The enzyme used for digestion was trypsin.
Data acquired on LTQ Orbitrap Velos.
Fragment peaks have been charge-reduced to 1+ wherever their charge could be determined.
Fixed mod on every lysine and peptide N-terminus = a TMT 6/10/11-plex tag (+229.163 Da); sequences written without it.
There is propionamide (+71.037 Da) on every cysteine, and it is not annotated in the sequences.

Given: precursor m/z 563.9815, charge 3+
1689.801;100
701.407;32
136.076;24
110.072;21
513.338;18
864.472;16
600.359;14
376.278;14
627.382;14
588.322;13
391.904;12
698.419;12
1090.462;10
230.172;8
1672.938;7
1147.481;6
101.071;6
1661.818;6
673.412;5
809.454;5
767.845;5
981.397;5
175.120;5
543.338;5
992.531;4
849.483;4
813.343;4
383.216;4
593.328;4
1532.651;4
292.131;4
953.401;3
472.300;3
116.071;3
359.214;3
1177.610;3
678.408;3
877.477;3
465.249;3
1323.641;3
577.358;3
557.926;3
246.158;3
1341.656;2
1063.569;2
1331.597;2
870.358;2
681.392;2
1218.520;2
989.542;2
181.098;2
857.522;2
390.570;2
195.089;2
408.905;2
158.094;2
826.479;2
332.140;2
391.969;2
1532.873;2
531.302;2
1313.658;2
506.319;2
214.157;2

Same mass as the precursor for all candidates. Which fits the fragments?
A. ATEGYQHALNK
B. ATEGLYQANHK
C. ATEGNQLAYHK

The answer is B. Matched b and y ions: 3 for A, 13 for B and 5 for C.

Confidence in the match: secure
Peaks accounted for: 376.278 -> y1 +K; 513.338 -> y2 +H; 627.382 -> y3 +N; 698.419 -> y4 +A; 826.479 -> y5 +Q; 989.542 -> y6 +Y; 531.302 -> b3 +ATE; 588.322 -> b4 +G; 701.407 -> b5 +L; 864.472 -> b6 +Y; 992.531 -> b7 +Q; 1063.569 -> b8 +A; 1177.610 -> b9 +N; 681.392 -> y4-NH3; 809.454 -> y5-NH3; 673.412 -> a5; 101.071 -> immonium Q; 110.072 -> immonium H; 136.076 -> immonium Y; 230.172 -> intact tag